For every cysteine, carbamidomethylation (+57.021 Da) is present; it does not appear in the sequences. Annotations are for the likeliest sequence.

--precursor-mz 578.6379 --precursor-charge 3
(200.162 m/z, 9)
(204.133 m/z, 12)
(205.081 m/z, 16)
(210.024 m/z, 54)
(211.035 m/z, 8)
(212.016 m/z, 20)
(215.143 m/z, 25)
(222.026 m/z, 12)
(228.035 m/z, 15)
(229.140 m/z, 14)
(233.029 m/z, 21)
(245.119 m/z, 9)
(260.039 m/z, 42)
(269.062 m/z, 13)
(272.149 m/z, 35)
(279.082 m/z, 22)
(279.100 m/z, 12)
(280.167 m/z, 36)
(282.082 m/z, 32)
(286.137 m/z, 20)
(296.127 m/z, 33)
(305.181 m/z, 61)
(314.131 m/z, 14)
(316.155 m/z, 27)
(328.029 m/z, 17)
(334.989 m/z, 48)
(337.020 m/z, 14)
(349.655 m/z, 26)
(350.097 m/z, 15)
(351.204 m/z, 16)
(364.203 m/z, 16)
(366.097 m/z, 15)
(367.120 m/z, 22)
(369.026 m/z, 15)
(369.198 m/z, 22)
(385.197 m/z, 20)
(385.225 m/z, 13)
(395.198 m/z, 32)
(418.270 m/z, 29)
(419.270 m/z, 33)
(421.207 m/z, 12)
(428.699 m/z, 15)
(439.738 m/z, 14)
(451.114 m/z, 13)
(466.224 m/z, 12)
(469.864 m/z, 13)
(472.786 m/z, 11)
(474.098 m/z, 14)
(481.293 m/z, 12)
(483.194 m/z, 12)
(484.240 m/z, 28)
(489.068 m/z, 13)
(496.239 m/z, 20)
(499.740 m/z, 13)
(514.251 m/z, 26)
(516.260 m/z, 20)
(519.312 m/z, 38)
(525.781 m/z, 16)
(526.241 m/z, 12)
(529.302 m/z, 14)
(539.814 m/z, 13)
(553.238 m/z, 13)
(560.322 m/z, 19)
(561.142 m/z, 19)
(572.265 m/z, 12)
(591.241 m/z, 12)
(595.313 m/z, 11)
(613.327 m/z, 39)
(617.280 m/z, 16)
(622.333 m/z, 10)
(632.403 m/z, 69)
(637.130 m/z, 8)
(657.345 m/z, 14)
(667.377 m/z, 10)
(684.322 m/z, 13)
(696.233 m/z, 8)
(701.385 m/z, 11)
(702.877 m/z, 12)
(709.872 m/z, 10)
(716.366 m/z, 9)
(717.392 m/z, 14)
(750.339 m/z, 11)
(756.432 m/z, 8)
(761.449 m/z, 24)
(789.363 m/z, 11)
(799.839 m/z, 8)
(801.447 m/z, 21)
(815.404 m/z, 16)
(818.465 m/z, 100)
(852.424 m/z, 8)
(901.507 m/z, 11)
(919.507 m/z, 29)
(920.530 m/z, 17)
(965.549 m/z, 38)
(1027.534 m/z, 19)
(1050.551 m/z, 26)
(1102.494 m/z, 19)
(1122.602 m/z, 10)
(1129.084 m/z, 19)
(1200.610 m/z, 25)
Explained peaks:
204.133: y2+
305.181: y3+
418.270: y4+
519.312: y5+
632.403: y6+
761.449: y7+
818.465: y8+
919.507: y9+
1050.551: y10+
525.781: y10++
709.872: y14++
316.155: b3+
514.251: b5+
613.327: b6+
815.404: b8+
1102.494: b11+
801.447: y8-NH3+
901.507: y9-H2O+
395.198: b4-H2O+
496.239: b5-H2O+
595.313: b6-H2O+
Top candidate: SIDPTVAMTGELTLTGK
Confidence: 0.99
PTMs: none
Elemental formula: C74H128N18O27S
Theoretical neutral mass: 1732.8917 Da
Bond coverage: 12 of 16
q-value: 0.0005
From protein: Lon protease homolog, mitochondrial (PIM1, P36775)
Organism: Saccharomyces cerevisiae
Neutral mass: 1732.892 Da
Residues the ladder does not order: S1-D3, P4-T5, G16-K17

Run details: In terms of species, the sample is from Saccharomyces cerevisiae. Conditions of this sample: material: mitochondria. Proteins were proteolysed with trypsin. Recorded on impact II. Peaks come from MaxQuant's processed lists, in which most multiply charged fragments are given as 1+.